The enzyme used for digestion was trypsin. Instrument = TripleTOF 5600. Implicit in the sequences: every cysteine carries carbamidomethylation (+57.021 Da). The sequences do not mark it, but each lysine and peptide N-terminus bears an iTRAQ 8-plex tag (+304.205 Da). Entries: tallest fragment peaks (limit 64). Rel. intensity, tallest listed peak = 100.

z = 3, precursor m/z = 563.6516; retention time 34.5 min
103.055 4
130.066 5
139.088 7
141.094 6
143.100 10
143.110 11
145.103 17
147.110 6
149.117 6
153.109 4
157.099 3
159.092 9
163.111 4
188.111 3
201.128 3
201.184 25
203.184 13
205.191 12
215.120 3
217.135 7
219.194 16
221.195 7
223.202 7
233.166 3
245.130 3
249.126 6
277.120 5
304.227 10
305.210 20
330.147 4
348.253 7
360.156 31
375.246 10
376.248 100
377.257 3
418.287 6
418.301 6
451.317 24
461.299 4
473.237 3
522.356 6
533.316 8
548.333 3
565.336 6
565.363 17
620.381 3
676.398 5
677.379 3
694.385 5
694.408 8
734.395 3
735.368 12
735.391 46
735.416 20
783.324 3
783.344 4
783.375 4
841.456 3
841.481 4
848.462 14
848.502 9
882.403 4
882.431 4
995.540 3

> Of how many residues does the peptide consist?
Residue count: 9.

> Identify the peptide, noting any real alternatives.
APFDLFENK - 0.99

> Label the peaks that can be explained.
m/z 376.25: b1
m/z 735.39: b4
m/z 360.16: int. PFD
m/z 451.32: y1
m/z 305.21: whole tag
m/z 565.36: y2
m/z 694.41: y3
m/z 348.25: a1
m/z 676.40: y3-H2O
m/z 841.48: y4
m/z 473.24: int. PFDL
m/z 677.38: y3-NH3
m/z 548.33: y2-NH3
m/z 995.54: b6
m/z 620.38: b3

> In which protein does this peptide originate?
Histidine kinase/HSP90-like ATPase domain-containing protein (HSP90AB1, A0ABI7XV76), residues 323 to 331.

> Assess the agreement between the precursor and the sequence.
From the calculated m/z, 563.6538, an error of -3.8 ppm follows.

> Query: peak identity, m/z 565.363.
The ion at m/z 565.363 is y2, corresponding to the last 2 residues (NK), charge 1+.

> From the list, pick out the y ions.
y1, y2, y3 and y4.